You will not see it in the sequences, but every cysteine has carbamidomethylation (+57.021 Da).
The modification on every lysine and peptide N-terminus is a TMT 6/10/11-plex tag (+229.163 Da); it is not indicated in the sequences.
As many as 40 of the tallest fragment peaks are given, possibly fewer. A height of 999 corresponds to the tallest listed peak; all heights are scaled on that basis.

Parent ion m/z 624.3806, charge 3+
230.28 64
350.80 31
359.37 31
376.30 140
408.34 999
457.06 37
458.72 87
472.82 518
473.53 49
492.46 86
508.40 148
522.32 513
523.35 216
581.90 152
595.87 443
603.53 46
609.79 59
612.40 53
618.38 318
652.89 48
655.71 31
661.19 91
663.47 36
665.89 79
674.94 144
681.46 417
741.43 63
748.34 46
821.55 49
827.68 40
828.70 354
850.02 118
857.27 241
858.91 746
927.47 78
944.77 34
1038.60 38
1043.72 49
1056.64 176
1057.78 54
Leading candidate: KLDQ[Deamidated]VFGTFK (prob. 99%)
Modifications: deamidation on Q4
Calculated mass: 1870.1173 Da
Error: +1.4 ppm
Intensity explained: 66%
Source protein: 60S ribosomal protein L4-B (PAPYR_3199, A0ABQ8UQ40)
Location: 845-854
Organism: Paratrimastix pyriformis
Observed mass: 1870.120 Da
Order not shown by the fragments: K1-L2, G7-T8
Peak annotations: 408.34: b3++, 472.82: b4++, 522.32: b5++, 595.87: b6++, 681.46: y4, 828.70: y5, 618.38: precursor-H2O+++, 523.35: y2, 1056.64: y7, 674.94: b8++, 376.30: y1, 665.89: b8-H2O++, 1057.78: y7 isotope, 1043.72: b5, 748.34: b9++, 1038.60: y7-H2O, 663.47: y4-H2O, 359.37: y1-NH3, 350.80: b2++

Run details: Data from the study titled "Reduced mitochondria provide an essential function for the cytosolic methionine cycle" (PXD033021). organism=Paratrimastix pyriformis. Experimental condition: material: cells; tmt channels: differential centrifugation subcellular fractions (LOPIT). Digest: trypsin. Spectra were recorded on Orbitrap Fusion using CID fragmentation. Low-resolution MS/MS; allow 0.5 m/z on fragment masses.